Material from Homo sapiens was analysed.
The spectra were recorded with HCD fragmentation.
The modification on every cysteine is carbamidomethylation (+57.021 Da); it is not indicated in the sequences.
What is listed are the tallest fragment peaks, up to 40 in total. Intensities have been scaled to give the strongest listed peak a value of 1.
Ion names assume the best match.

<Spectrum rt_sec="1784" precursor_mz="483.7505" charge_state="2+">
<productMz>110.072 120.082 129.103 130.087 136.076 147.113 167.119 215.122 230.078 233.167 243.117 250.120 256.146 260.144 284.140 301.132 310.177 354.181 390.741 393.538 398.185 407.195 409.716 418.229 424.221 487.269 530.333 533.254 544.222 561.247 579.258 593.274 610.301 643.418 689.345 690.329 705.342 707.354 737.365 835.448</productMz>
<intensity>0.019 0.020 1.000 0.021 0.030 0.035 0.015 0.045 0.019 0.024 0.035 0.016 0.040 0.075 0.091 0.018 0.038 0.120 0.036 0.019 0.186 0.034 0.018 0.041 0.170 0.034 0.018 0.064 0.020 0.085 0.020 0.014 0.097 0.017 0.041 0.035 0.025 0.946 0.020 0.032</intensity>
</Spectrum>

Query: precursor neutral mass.
From (m/z − 1.00728) × 2 we get 965.486 Da.

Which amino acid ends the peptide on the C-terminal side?
The residue is lysine (K).

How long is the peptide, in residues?
The peptide has 7 residues.

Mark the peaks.
129.103  y1-H2O+
130.087  y1-NH3+
136.076  imm(Y)
147.113  y1+
243.117  b2-NH3+
256.146  internal PW-CO
260.144  b2+
284.140  internal PW
301.132  internal WN
310.177  y2+
354.181  y5++
398.185  internal PWN
407.195  y3-NH3+
409.716  y6-NH3++
418.229  y6++
424.221  y3+
561.247  internal PWNY
593.274  y4-NH3+
610.301  y4+
690.329  y5-NH3+
707.354  y5+
835.448  y6+

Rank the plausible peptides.
MKPWNYK
ID confidence: very high
Alternatives: nothing close

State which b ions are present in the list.
b2.

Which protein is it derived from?
Glycogenin-2 (GYG2, O15488), residues 250 to 256.